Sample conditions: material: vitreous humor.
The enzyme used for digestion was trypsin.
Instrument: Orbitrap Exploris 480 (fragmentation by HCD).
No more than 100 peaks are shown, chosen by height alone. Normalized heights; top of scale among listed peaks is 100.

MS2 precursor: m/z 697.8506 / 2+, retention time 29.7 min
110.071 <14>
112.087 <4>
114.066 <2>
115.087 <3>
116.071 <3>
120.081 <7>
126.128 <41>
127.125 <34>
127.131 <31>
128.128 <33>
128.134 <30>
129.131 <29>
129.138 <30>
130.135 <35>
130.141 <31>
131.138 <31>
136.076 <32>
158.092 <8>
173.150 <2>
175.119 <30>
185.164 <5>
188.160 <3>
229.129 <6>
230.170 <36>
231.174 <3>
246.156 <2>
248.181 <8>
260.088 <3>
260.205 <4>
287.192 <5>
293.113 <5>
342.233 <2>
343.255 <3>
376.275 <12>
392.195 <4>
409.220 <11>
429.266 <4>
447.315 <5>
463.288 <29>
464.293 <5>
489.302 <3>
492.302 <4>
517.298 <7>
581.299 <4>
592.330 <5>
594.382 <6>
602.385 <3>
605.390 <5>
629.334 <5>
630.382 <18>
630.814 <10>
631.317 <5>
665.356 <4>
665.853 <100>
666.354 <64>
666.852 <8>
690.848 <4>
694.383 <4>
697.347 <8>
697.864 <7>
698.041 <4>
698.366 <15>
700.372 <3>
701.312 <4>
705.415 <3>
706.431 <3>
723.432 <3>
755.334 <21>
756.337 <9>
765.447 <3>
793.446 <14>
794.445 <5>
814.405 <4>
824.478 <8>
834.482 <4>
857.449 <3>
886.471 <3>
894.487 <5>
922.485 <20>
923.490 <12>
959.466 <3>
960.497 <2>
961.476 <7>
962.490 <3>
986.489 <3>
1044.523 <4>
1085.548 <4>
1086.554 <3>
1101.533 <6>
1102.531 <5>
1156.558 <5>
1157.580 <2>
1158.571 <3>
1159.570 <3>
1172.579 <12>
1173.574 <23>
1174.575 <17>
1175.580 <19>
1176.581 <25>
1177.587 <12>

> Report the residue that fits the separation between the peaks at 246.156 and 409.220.
The spacing comes out at 163.064. That corresponds to tyrosine (Y), residue mass 163.063.

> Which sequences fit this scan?
[TMT6plex]-GM[Oxidation]FLYEYAR
Match confidence: 0.99

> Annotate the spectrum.
175.119 y1, 246.156 y2, 409.220 y3, 701.312 y5, 814.405 y6, 961.476 y7, 287.192 b1, 581.299 b3, 694.383 b4, 857.449 b5, 986.489 b6, 158.092 y1-NH3, 229.129 y2-NH3, 392.195 y3-NH3, 517.298 b3-CH4SO, 630.382 b4-CH4SO, 793.446 b5-CH4SO, 922.485 b6-CH4SO, 1085.548 b7-CH4SO, 665.853 precursor-CH4SO++, 112.087 imm R-NH3, 120.081 imm F, 136.076 imm Y, 230.170 whole tag, 126.128 tag reporter, 127.125 tag reporter, 127.131 tag reporter, 128.128 tag reporter, 128.134 tag reporter, 129.131 tag reporter, 129.138 tag reporter, 130.135 tag reporter, 130.141 tag reporter, 131.138 tag reporter, 231.174 whole tag isotope, 666.354 precursor-CH4SO++ isotope, 666.852 precursor-CH4SO++ 2nd isotope, 794.445 b5-CH4SO isotope, 923.490 b6-CH4SO isotope, 1086.554 b7-CH4SO isotope

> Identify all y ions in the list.
y1, y2, y3, y5, y6 and y7.

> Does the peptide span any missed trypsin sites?
None.

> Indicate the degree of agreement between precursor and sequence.
The deviation from the calculated m/z of 697.8524 is -2.6 ppm.

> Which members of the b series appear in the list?
b1, b3, b4, b5 and b6.